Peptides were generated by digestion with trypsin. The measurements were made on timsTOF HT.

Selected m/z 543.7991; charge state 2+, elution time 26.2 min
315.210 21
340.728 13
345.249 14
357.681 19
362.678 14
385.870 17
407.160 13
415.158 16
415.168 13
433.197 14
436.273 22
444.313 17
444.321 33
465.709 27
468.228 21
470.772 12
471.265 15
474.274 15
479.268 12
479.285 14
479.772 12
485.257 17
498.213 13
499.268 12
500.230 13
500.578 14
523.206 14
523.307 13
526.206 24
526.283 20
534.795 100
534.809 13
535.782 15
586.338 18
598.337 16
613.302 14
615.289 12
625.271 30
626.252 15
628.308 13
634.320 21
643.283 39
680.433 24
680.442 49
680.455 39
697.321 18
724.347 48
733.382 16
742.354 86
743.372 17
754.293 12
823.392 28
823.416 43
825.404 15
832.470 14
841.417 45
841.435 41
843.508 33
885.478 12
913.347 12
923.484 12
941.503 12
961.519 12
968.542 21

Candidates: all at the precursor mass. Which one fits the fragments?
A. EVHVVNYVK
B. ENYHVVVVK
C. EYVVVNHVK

ENYHVVVVK, option B. Matching the b and y ions to the spectrum gives 2 for A, 10 for B and 2 for C.

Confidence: 0.99
Fragment ions:
* 534.795 = precursor-18^2+
* 742.354 = b6
* 680.442 = y6
* 724.347 = b6-18
* 841.417 = b7
* 823.416 = b7-18
* 643.283 = b5
* 444.321 = y4
* 843.508 = y7
* 625.271 = b5-18
* 526.206 = b4-18
* 626.252 = b5-17
* 362.678 = b6-18^2+
* 479.285 = y8^2+
* 345.249 = y3
* 340.728 = y6^2+
* 407.160 = b3
* 615.289 = a5
* 470.772 = y8-17^2+
* 499.268 = int YHVV